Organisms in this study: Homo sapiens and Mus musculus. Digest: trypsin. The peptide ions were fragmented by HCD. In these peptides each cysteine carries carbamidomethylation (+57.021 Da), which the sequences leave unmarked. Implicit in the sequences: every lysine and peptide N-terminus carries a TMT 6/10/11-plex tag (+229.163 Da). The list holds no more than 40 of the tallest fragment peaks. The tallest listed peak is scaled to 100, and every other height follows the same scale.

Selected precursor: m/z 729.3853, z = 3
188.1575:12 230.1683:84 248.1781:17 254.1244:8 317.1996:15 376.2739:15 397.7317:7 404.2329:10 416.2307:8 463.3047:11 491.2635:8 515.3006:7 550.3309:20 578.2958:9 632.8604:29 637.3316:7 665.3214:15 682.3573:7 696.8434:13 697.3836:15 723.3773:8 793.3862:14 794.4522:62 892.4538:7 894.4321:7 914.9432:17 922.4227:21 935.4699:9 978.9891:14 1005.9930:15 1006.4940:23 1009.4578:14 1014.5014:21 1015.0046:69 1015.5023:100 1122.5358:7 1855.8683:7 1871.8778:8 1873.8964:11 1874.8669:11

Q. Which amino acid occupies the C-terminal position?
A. Lysine [K].

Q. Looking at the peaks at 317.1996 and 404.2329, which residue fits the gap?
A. The step is 87.0333; serine (S) has residue mass 87.0320 and matches it.

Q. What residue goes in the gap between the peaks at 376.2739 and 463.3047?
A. A residue mass of 87.0320, that of serine (S), matches the observed gap of 87.0308.

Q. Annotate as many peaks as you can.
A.
m/z 376.2739: y1 +K
m/z 463.3047: y2 +S
m/z 550.3309: y3 +S
m/z 794.4522: y5 +PF
m/z 397.7317: y5²⁺
m/z 632.8604: y9²⁺
m/z 697.3836: y10²⁺ +E
m/z 935.4699: y15²⁺
m/z 317.1996: b1 +S
m/z 404.2329: b2 +S
m/z 491.2635: b3 +S
m/z 578.2958: b4 +S
m/z 665.3214: b5 +S
m/z 793.3862: b6 +Q
m/z 922.4227: b7 +E
m/z 1009.4578: b8 +S
m/z 1122.5358: b9 +L
m/z 696.8434: b11²⁺ +NR
m/z 637.3316: a5
m/z 894.4321: a7
m/z 723.3773: prec-H2O³⁺
m/z 230.1683: tag ion

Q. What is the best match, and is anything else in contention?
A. SSSSSQESLNRPFSSK
Chance of being right: 99%

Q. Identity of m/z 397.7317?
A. The peak at m/z 397.7317 is assigned to y5²⁺, which represents the last 5 residues (PFSSK), charge 2+.

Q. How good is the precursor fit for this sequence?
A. Calculated m/z 729.3866 implies an error of -1.8 ppm.

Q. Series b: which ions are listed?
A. b1, b2, b3, b4, b5, b6, b7, b8, b9 and b11.